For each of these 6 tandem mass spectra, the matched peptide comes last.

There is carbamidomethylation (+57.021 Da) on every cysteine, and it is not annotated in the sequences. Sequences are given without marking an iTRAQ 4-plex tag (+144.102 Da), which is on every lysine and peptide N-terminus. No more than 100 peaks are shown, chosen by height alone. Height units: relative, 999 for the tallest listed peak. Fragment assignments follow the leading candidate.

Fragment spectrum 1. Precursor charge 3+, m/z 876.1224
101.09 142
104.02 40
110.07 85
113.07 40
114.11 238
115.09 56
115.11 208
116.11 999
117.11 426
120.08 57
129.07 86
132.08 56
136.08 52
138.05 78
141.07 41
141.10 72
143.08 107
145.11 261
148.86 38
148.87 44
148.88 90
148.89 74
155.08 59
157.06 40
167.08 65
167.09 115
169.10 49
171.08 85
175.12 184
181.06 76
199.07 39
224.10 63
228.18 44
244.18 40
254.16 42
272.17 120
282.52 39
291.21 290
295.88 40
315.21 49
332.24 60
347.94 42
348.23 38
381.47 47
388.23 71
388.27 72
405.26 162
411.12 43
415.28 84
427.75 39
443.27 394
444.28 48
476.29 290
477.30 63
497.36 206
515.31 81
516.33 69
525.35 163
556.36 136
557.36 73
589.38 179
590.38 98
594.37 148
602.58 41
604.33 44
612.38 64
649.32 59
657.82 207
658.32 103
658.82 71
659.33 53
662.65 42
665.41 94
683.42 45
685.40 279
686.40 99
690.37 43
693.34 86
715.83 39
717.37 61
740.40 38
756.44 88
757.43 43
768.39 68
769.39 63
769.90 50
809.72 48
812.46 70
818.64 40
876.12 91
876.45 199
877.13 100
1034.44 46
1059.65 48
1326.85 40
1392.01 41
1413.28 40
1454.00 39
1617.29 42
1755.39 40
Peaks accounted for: 175.12 y1, 272.17 y2, 515.31 y4, 657.82 y12²⁺, 693.34 y13²⁺, 315.21 b2, 525.35 b4, 612.38 b5, 683.42 b6, 812.46 b7, 254.16 y2-H2O, 649.32 y12-NH3²⁺, 594.37 b5-H2O, 665.41 b6-H2O, 497.36 a4, 876.12 p³⁺, 145.11 intact tag, 114.11 tag reporter, 115.11 tag reporter, 116.11 tag reporter, 117.11 tag reporter, 658.32 y12²⁺+i, 658.82 y12²⁺+2i, 659.33 y12²⁺+3i, 876.45 p³⁺+i
Ranking:
1. LGPLSAEGTTGLAPAGQTSEESRPR [90%]
PTMs: only the fixed ones
Theoretical neutral mass: 2625.3480 Da
Share of listed intensity explained: 43%
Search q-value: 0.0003
Neutral mass: 2625.345 Da

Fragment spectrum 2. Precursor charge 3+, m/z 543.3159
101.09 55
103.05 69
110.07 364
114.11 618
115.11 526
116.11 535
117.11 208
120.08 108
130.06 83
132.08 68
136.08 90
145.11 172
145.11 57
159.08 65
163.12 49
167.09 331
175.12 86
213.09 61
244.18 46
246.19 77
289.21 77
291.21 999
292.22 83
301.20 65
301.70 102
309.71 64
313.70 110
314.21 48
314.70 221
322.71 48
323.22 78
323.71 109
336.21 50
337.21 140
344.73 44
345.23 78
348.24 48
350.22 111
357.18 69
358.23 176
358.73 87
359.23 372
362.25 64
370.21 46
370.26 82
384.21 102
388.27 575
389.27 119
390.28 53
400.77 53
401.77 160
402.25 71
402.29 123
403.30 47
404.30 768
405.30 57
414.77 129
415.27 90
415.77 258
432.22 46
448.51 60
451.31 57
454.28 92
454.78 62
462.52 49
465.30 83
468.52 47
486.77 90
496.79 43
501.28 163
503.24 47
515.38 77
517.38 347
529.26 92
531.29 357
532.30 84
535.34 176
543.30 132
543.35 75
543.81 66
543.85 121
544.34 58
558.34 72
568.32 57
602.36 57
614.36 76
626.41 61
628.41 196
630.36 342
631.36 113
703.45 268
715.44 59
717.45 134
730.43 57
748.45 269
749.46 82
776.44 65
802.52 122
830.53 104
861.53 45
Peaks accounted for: 291.21 y1, 404.30 y2, 535.34 y3, 748.45 y6, 861.53 y7, 244.18 b1, 402.25 b3, 531.29 b4, 630.36 b5, 384.21 b6²⁺, 602.36 a5, 110.07 immonium H, 145.11 intact tag, 114.11 tag reporter, 115.11 tag reporter, 116.11 tag reporter, 117.11 tag reporter, 292.22 y1+i, 405.30 y2+i, 532.30 b4+i, 631.36 b5+i, 749.46 y6+i
Ranking:
1. VTGEVHIGGVMLK [99%]
PTMs: only the fixed ones
Theoretical neutral mass: 1626.9371 Da
Share of listed intensity explained: 43%
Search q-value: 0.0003
Protein: Fermitin family homolog 2 (FERMT2, Q96AC1)
Neutral mass: 1626.926 Da

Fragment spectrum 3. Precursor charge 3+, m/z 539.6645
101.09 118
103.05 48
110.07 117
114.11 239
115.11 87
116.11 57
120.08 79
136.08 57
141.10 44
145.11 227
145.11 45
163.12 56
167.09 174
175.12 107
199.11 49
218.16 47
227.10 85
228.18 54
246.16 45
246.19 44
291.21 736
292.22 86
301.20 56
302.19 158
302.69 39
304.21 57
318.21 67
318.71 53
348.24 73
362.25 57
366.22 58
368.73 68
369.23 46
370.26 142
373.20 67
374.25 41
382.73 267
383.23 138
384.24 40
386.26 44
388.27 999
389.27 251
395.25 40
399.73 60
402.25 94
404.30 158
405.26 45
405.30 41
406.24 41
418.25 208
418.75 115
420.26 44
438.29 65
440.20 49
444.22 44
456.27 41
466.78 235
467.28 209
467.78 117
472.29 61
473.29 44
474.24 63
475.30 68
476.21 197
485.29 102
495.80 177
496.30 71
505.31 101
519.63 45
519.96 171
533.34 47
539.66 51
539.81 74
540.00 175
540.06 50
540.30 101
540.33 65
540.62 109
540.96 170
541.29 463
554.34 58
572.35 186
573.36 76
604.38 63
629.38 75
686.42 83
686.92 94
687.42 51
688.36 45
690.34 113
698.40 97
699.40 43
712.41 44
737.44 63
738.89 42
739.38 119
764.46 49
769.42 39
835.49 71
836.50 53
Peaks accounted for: 291.21 y1, 388.27 y2, 475.30 y3, 572.35 y4, 318.21 b3²⁺, 764.46 b4, 382.73 b4²⁺, 835.49 b5, 418.25 b5²⁺, 466.78 b6²⁺, 370.26 y2-H2O, 554.34 y4-H2O, 539.66 p³⁺, 473.29 internal KAE, 120.08 immonium F, 145.11 intact tag, 114.11 tag reporter, 115.11 tag reporter, 116.11 tag reporter, 292.22 y1+i, 318.71 b3²⁺+i, 383.23 b4²⁺+i, 389.27 y2+i, 418.75 b5²⁺+i, 467.28 b6²⁺+i, 467.78 b6²⁺+2i, 573.36 y4+i, 836.50 b5+i
Ranking:
1. FKAEAPLPSPK [99%]
PTMs: only the fixed ones
Theoretical neutral mass: 1615.9663 Da
Share of listed intensity explained: 46%
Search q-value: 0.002
Protein: Neuroblast differentiation-associated protein AHNAK (AHNAK, Q09666)
Neutral mass: 1615.972 Da

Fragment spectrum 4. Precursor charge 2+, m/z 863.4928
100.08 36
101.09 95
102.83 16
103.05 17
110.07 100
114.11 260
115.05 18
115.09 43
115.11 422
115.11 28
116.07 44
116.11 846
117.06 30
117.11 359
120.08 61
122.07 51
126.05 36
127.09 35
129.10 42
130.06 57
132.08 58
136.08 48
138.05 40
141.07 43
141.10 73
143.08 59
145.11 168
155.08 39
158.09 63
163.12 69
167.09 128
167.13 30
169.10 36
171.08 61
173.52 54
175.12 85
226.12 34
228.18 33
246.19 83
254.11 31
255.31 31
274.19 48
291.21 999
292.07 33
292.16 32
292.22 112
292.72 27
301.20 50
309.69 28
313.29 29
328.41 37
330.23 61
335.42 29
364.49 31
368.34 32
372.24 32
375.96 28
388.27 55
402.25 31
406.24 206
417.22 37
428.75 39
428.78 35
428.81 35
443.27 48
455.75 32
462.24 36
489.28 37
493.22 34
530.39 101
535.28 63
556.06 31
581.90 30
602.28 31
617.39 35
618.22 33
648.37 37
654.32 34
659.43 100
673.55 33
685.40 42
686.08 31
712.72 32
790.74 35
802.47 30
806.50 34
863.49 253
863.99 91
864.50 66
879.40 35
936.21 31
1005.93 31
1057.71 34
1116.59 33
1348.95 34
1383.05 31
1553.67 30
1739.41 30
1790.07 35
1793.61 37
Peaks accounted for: 291.21 y1, 406.24 y2, 535.28 y3, 648.37 y4, 530.39 b2, 659.43 b3, 806.50 b4, 489.28 b6²⁺, 274.19 y1-NH3, 863.49 p²⁺, 120.08 immonium F, 145.11 intact tag, 114.11 tag reporter, 115.11 tag reporter, 115.11 tag reporter, 116.11 tag reporter, 117.11 tag reporter, 292.22 y1+i, 863.99 p²⁺+i, 864.50 p²⁺+2i
Ranking:
1. LKEFGNTLEDK [99%]
PTMs: only the fixed ones
Theoretical neutral mass: 1724.9674 Da
Share of listed intensity explained: 56%
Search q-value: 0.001
Protein: Apolipoprotein C-I (APOC1, P02654)
Neutral mass: 1724.971 Da

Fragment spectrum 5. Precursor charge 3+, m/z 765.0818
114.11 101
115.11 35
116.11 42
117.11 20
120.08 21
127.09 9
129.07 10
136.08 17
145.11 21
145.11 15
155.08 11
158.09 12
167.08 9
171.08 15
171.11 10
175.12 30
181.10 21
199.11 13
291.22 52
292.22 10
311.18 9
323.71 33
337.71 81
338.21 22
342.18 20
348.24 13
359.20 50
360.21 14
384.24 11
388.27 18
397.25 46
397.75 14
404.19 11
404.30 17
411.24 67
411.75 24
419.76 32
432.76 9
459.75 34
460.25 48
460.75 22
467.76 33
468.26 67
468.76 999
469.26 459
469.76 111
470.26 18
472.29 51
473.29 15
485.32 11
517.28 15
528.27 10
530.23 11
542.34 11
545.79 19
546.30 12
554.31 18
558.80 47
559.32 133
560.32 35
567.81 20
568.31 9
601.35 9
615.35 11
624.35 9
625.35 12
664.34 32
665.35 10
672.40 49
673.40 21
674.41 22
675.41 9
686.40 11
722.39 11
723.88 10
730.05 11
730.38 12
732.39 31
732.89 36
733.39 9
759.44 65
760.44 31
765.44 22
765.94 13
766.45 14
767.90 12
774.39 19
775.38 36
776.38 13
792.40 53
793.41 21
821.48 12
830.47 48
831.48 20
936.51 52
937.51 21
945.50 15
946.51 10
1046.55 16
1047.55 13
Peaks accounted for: 175.12 y1, 359.20 y3, 472.29 y4, 559.32 y5, 672.40 y6, 759.44 y7, 830.47 y8, 945.50 y9, 1046.55 y10, 674.41 b3, 337.71 b3²⁺, 821.48 b4, 411.24 b4²⁺, 936.51 b5, 468.76 b5²⁺, 517.28 b6²⁺, 567.81 b7²⁺, 624.35 b8²⁺, 732.39 b10²⁺, 767.90 b11²⁺, 158.09 y1-NH3, 342.18 y3-NH3, 459.75 b5-H2O²⁺, 460.25 b5-NH3²⁺, 558.80 b7-H2O²⁺, 615.35 b8-H2O²⁺, 171.11 internal PT-CO, 181.10 internal PT-H2O, 199.11 internal PT, 528.27 internal PTITD, 664.34 internal KEFD, 120.08 immonium F, 145.11 intact tag, 114.11 tag reporter, 115.11 tag reporter, 116.11 tag reporter, 117.11 tag reporter, 338.21 b3²⁺+i, 360.21 y3+i, 411.75 b4²⁺+i, 460.75 b5-NH3²⁺+i, 469.26 b5²⁺+i, 469.76 b5²⁺+2i, 470.26 b5²⁺+3i, 473.29 y4+i, 560.32 y5+i, 568.31 b7²⁺+i, 665.35 internal KEFD+i, 673.40 y6+i, 675.41 b3+i, 732.89 b10²⁺+i, 733.39 b10²⁺+2i, 760.44 y7+i, 831.48 y8+i, 937.51 b5+i, 946.51 y9+i, 1047.55 y10+i
Ranking:
1. QKEFDPTITDASLSLPSR [99%]
PTMs: only the fixed ones
Theoretical neutral mass: 2292.2205 Da
Share of listed intensity explained: 80%
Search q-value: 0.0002
Protein: Caldesmon (CALD1, Q05682)
Neutral mass: 2292.224 Da

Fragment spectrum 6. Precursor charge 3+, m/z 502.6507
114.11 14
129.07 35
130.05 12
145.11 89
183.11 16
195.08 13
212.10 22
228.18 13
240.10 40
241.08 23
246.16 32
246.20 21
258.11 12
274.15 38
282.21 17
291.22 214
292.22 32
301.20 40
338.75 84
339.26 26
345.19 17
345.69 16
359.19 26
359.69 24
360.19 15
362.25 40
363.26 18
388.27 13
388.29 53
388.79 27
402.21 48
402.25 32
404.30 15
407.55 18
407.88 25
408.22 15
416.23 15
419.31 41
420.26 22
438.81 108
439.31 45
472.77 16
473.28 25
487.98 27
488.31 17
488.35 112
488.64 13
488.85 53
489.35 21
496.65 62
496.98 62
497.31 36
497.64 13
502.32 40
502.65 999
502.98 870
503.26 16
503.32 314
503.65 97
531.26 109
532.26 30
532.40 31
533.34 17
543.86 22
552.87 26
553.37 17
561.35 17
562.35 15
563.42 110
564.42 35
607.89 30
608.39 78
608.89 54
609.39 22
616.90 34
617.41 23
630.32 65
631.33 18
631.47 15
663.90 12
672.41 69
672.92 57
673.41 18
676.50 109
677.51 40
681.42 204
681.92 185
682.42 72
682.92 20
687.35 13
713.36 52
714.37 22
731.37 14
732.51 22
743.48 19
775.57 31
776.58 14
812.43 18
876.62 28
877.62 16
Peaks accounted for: 291.22 y1, 563.42 y2, 282.21 y2²⁺, 676.50 y3, 338.75 y3²⁺, 775.57 y4, 388.29 y4²⁺, 876.62 y5, 438.81 y5²⁺, 488.35 y6²⁺, 552.87 y7²⁺, 616.90 y8²⁺, 274.15 b1, 402.21 b2, 531.26 b3, 630.32 b4, 731.37 b5, 543.86 y7-H2O²⁺, 607.89 y8-H2O²⁺, 608.39 y8-NH3²⁺, 713.36 b5-H2O, 812.43 b6-H2O, 246.16 a1, 496.65 p-H2O³⁺, 502.65 p³⁺, 240.10 internal QE-H2O, 258.11 internal QE, 114.11 tag reporter, 292.22 y1+i, 339.26 y3²⁺+i, 388.79 y4²⁺+i, 439.31 y5²⁺+i, 488.85 y6²⁺+i, 489.35 y6²⁺+2i, 496.98 p-H2O³⁺+i, 497.31 p-H2O³⁺+2i, 497.64 p-H2O³⁺+3i, 502.98 p³⁺+i, 503.32 p³⁺+2i, 503.65 p³⁺+3i, 532.26 b3+i, 553.37 y7²⁺+i, 564.42 y2+i, 608.89 y8-NH3²⁺+i, 609.39 y8-NH3²⁺+2i, 617.41 y8²⁺+i, 631.33 b4+i, 677.51 y3+i, 714.37 b5-H2O+i, 776.58 y4+i, 877.62 y5+i
Ranking:
1. EQEVTVLKK [90%]
PTMs: only the fixed ones
Theoretical neutral mass: 1504.9190 Da
Share of listed intensity explained: 74%
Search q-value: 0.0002
Protein: Myosin-11 (MYH11, P35749)
Neutral mass: 1504.930 Da

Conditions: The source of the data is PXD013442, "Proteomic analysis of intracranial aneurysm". The material is from Homo sapiens. Experimental condition: material: brain vessel tissue; groups in itraq mix: control and three intracranial aneurysm subgroups (pooled). Digested with trypsin. These are HCD spectra acquired on LTQ Orbitrap.